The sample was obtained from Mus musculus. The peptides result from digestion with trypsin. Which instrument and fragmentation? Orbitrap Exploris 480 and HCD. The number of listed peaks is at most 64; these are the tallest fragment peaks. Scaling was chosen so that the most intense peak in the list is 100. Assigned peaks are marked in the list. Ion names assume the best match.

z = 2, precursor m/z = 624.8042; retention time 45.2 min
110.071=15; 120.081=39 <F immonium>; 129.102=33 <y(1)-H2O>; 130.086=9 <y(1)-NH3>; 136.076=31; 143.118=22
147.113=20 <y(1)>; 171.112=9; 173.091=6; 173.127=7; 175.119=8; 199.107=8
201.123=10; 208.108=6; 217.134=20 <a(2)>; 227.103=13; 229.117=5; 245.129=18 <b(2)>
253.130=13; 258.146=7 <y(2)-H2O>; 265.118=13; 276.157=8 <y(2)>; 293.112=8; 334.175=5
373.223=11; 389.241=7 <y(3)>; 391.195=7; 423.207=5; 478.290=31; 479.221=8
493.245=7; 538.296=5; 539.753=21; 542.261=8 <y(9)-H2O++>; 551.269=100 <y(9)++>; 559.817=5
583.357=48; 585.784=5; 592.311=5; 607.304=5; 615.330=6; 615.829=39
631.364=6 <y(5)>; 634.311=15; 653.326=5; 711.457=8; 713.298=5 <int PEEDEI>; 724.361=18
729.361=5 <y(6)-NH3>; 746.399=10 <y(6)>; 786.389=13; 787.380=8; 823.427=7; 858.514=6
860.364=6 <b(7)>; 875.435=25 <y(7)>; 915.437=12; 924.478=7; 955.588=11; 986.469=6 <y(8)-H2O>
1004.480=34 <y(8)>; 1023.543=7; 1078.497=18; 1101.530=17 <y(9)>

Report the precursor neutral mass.
Result 1247.594 Da; calc: (m/z − 1.00728) × 2.

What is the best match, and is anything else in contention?
FPEEDEILEK, probability 0.99
Further peaks fit a co-eluting peptide: QPVTVADYISR, 2+, precursor 624.83. Ions: 175.119 y(1) | 538.296 y(4) | 653.326 y(5) | 724.361 y(6) | 823.427 y(7) | 924.478 y(8) | 1023.543 y(9)